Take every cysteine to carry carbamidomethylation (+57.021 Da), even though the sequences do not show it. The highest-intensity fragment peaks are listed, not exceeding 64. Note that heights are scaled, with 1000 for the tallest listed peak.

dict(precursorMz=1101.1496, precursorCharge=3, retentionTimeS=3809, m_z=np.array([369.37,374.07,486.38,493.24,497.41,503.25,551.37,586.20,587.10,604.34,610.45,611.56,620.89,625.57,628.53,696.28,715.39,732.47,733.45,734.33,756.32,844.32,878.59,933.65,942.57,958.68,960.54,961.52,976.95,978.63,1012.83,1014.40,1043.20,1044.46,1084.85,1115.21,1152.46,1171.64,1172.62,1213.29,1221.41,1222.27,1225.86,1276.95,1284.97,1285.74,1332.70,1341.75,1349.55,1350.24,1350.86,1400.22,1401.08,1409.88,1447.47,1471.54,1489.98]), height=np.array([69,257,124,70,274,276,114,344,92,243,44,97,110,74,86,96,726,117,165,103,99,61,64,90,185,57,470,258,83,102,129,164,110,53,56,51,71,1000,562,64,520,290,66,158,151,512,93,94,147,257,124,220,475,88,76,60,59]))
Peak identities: 497.41: y4 | 503.25: b4 | 586.20: y14+++ | 604.34: b5 | 625.57: y5 | 715.39: b6-H2O | 733.45: b6 | 844.32: b7-NH3 | 878.59: y14++ | 933.65: y15-H2O++ | 942.57: y15++ or b8-H2O | 958.68: b16-H2O++ | 960.54: b8 | 961.52: b8 iso1 | 976.95: y24+++ | 1171.64: y19++ | 1221.41: y20++ | 1349.55: y22++ | 1350.86: y11-H2O | 1400.22: y23++
Proposed sequence: [+42.0106]-SDEETEQVEEEAQEEEEVQEEEKPRPK
Confidence: probable, 90%
Modifications: acetylation on the N-terminus | Elemental formula: C134H209N35O62 | Explained intensity: 51% | Bond coverage: 9 of 26 | Order not shown by the fragments: S1-E3, E9-Q13, E14-E22, P24-K27

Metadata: The six runs appear to be processed protein search outputs from a series of related acquisitions on one instrument. The protein sample was treated with trypsin for digestion. Fragment masses are of low resolution, good to about 0.5 m/z.